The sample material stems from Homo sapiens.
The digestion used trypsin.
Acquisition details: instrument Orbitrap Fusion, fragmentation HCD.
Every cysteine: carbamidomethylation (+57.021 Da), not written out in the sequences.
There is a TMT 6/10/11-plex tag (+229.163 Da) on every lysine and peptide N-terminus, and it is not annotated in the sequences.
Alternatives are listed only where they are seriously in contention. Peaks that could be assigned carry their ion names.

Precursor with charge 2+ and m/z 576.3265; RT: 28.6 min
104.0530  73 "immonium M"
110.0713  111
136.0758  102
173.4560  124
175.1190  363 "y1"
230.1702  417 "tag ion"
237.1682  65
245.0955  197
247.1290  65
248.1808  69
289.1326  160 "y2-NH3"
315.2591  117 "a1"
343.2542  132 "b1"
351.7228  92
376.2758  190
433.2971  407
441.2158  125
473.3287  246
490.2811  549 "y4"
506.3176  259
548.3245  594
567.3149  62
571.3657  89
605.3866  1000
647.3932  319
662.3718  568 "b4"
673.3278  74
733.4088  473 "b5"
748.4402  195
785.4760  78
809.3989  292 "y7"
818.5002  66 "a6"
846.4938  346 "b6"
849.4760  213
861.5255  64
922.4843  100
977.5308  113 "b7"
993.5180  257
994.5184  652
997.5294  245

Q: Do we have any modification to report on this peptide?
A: No, none.

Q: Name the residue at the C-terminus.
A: Arginine, symbol R.

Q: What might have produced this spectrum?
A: {"IGFDAIMR": "high"}

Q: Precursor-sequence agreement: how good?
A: That is an error of +1.1 ppm, since the calculated m/z is 576.3259.

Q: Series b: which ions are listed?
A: b1, b4, b5, b6 and b7.

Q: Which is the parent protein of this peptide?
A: Protein transport protein Sec24D (SEC24D, O94855), residues 685 to 692.

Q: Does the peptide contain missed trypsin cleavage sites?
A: None.